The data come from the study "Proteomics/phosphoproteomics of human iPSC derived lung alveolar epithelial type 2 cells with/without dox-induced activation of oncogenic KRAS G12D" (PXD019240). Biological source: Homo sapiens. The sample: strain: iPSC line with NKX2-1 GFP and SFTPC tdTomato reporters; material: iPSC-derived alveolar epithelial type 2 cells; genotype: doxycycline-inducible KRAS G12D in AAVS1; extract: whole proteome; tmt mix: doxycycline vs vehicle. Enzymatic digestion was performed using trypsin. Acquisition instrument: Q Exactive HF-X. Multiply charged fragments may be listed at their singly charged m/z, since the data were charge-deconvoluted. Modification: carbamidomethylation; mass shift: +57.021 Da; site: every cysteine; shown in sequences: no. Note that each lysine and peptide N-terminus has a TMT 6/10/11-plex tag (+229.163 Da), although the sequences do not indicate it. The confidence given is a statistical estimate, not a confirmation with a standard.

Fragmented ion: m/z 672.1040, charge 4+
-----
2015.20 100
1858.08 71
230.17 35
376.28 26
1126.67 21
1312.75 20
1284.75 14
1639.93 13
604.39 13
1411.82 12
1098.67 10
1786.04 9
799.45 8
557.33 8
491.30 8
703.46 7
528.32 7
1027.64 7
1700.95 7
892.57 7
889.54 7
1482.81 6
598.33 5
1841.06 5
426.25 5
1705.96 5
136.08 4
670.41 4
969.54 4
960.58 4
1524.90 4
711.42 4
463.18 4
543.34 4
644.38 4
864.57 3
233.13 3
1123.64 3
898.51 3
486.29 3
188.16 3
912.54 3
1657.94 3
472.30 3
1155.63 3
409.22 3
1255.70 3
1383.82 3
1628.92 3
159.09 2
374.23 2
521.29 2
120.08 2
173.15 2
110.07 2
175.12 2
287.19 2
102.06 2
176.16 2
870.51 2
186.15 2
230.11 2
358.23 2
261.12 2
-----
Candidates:
- QQAIELTQEEPYSDIIATPGPR - fairly confident, 90%
Modified residues: only the fixed ones
Formula: C115[13C]4H190N29[15N]O40
Monoisotopic mass: 2684.3860 Da
Precursor mass error: +0.3 ppm
Intensity explained: 17%
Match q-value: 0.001
Source protein: Double-strand-break repair protein rad21 homolog (RAD21, O60216)
Measured neutral mass: 2684.387 Da
Order not shown by the fragments: T7-I15, A17-T18, P19-P21
Peak annotations: 102.06 (imm(E)); 136.08 (imm(Y)); 175.12 (y1); 230.17 (whole tag); 358.23 (b1); 409.22 (y4-NH3); 426.25 (y4); 486.29 (b2); 557.33 (b3); 598.33 (y6); 670.41 (b4); 711.42 (y7); 799.45 (b5); 912.54 (b6); 1123.64 (b8-H2O)